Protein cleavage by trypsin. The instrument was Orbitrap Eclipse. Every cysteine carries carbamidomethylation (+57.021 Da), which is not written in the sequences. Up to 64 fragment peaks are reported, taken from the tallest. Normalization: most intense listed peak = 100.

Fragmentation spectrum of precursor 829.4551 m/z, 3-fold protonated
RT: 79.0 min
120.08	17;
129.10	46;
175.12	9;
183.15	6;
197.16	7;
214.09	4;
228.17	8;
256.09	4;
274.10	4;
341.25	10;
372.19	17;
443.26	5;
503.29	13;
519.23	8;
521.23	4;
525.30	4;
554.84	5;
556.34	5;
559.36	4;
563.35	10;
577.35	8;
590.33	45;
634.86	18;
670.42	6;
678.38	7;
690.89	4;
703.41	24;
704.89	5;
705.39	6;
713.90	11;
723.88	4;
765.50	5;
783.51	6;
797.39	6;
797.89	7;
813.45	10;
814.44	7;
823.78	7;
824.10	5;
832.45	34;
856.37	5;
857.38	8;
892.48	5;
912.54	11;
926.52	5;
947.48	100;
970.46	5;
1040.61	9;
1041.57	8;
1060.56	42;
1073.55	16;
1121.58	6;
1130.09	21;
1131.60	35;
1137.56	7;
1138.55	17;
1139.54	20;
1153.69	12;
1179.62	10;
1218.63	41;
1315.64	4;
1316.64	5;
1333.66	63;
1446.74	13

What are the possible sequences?
  KVLSNKIEQLN(deam)SAIDEISSQLR: 99%

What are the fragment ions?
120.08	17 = none;
129.10	46 = none;
175.12	9 = y1;
183.15	6 = none;
197.16	7 = none;
214.09	4 = none;
228.17	8 = b2;
256.09	4 = internal N(deam)SA-18;
274.10	4 = internal N(deam)SA;
341.25	10 = b3;
372.19	17 = none;
443.26	5 = internal LSNK;
503.29	13 = y4;
519.23	8 = none;
521.23	4 = none;
525.30	4 = b5-17;
554.84	5 = none;
556.34	5 = none;
559.36	4 = none;
563.35	10 = none;
577.35	8 = b10^2+;
590.33	45 = y5;
634.86	18 = b11^2+;
670.42	6 = b6;
678.38	7 = b12^2+;
690.89	4 = none;
703.41	24 = y6;
704.89	5 = b13-18^2+;
705.39	6 = b13-18^2+ M+1;
713.90	11 = b13^2+;
723.88	4 = y13^2+;
765.50	5 = b7-18;
783.51	6 = b7;
797.39	6 = none;
797.89	7 = none;
813.45	10 = none;
814.44	7 = y7-18;
823.78	7 = parent-17^3+;
824.10	5 = none;
832.45	34 = y7;
856.37	5 = none;
857.38	8 = none;
892.48	5 = b16^2+;
912.54	11 = b8;
926.52	5 = none;
947.48	100 = y8;
970.46	5 = none;
1040.61	9 = b9;
1041.57	8 = none;
1060.56	42 = y9;
1073.55	16 = y19^2+;
1121.58	6 = y20-17^2+;
1130.09	21 = y20^2+;
1131.60	35 = y10;
1137.56	7 = none;
1138.55	17 = none;
1139.54	20 = none;
1153.69	12 = b10;
1179.62	10 = y21^2+;
1218.63	41 = y11;
1315.64	4 = y12-18;
1316.64	5 = y12-17;
1333.66	63 = y12;
1446.74	13 = y13

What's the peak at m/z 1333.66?
m/z 1333.66 is identified as y12, representing the last 12 residues (NSAIDEISSQLR), charge 1+.

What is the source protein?
glyceraldehyde-3-phosphate dehydrogenase (NADP(+)) (phosphorylating) (KIW84_050286, A0A9D4WKT7, Pisum sativum), residues 124 to 145 (other genes whose proteins hold it: 1).

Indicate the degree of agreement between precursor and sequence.
The calculated m/z is 829.4535, so the error is +1.9 ppm.

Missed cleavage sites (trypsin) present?
2 missed, following K1 and K6.